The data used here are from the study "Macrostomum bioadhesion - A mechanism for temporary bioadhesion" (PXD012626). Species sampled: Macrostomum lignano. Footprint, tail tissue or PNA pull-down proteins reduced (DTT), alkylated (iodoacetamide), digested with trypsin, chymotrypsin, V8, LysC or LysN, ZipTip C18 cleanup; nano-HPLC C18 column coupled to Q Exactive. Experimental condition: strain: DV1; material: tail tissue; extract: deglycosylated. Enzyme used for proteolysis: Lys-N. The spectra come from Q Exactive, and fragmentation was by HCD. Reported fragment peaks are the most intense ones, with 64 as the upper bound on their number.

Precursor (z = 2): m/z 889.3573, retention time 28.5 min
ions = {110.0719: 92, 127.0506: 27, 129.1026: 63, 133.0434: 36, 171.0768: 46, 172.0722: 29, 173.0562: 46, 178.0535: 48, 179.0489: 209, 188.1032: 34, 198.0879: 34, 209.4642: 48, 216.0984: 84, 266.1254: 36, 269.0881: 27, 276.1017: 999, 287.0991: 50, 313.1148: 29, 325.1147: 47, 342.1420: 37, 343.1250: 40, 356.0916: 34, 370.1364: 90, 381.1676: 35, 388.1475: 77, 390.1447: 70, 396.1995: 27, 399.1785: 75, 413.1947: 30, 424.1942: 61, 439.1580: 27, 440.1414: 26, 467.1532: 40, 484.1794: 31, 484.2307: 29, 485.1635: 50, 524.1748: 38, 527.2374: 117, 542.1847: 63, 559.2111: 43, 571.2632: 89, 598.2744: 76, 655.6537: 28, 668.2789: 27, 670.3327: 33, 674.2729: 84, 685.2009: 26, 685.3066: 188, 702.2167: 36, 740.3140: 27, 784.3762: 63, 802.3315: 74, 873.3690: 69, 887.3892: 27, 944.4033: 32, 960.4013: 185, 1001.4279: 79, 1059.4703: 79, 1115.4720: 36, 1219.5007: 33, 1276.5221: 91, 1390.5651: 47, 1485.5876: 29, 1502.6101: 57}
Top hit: GDNTNGC[+57.0215]VSAGAHFNPC[+57.0215]
Certainty: firm, 99%
PTMs: carbamidomethylation on C7 and carbamidomethylation on C17
Elemental formula: C70H104N24O27S2
Calculated mass: 1776.6944 Da
Mass error: +3.2 ppm
Share of listed intensity explained: 66%
Backbone bonds with an ion: 13 of 16
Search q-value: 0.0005
Precursor neutral mass: 1776.700 Da
Peptide ends: one end was not made by the enzyme
What each peak is: 179.0489 is y1; 276.1017 is y2; 390.1447 is y3; 674.2729 is y5; 802.3315 is y7; 873.3690 is y8; 960.4013 is y9; 1059.4703 is y10; 1219.5007 is y11; 1276.5221 is y12; 1390.5651 is y13; 173.0562 is b2; 287.0991 is b3; 388.1475 is b4; 559.2111 is b6; 1502.6101 is b15; 269.0881 is b3-H2O; 370.1364 is b4-H2O; 484.1794 is b5-H2O; 485.1635 is b5-NH3; 542.1847 is b6-NH3; 702.2167 is b7-NH3; 1485.5876 is b15-NH3; 172.0722 is internal NG; 188.1032 is internal NT-CO; 198.0879 is internal NT-H2O; 216.0984 is internal NT; 266.1254 is internal GAH; 399.1785 is internal HFN; 413.1947 is internal GAHF; 110.0719 is imm(H); 133.0434 is imm(C(cam))